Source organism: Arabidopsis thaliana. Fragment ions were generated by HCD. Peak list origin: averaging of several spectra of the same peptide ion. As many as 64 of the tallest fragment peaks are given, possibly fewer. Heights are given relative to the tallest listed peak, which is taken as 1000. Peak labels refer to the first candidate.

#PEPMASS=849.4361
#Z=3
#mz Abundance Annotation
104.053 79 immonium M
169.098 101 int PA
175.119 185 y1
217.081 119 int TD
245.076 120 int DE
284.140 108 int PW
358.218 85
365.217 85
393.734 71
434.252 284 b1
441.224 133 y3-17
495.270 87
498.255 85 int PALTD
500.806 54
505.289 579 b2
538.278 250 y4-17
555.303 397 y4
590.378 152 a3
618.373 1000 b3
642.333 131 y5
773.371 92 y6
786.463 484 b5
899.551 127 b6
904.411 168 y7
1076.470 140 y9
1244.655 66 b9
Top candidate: [+304.2054]-EALPALTDELIGDMMSPPWR, 99%
Monoisotopic mass: 2545.2863 Da
Bonds covered: 12 of 19
Taxon: Arabidopsis thaliana